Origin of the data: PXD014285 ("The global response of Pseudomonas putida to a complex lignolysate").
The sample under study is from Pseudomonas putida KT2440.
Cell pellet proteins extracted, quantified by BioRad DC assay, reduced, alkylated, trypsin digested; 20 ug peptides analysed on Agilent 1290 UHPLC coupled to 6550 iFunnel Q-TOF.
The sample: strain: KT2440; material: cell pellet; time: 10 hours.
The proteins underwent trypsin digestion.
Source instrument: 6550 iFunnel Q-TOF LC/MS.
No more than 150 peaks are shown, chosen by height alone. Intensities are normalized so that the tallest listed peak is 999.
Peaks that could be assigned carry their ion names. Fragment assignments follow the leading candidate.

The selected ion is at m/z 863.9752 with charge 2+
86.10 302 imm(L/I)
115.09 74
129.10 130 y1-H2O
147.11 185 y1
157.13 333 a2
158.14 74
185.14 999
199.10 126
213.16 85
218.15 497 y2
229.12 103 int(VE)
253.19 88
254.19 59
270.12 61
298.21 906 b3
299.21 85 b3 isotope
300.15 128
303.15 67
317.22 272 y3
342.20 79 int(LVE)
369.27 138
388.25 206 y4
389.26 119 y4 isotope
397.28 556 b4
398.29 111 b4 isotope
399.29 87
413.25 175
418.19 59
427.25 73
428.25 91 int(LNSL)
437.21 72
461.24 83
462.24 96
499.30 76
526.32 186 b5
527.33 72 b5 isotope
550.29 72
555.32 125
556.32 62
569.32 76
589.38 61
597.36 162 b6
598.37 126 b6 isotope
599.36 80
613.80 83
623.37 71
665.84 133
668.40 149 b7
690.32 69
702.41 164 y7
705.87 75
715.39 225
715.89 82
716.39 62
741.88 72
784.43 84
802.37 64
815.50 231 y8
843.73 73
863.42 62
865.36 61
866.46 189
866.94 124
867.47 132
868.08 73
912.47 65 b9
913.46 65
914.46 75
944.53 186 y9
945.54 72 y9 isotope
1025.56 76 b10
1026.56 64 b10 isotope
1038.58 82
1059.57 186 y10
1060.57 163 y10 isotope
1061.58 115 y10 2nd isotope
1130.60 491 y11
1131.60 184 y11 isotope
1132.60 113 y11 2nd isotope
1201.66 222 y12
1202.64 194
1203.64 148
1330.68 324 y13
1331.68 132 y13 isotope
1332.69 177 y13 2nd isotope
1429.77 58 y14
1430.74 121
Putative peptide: AILVEAADELNSLAVAK
Certainty: confident, 99%
Modifications: none | Calculated monoisotopic mass: 1725.9513 Da | Matched intensity: 58% | Species: Pseudomonas putida | Measured neutral mass: 1725.936 Da | Residues whose order the peaks leave open: A1-L3, N11-L13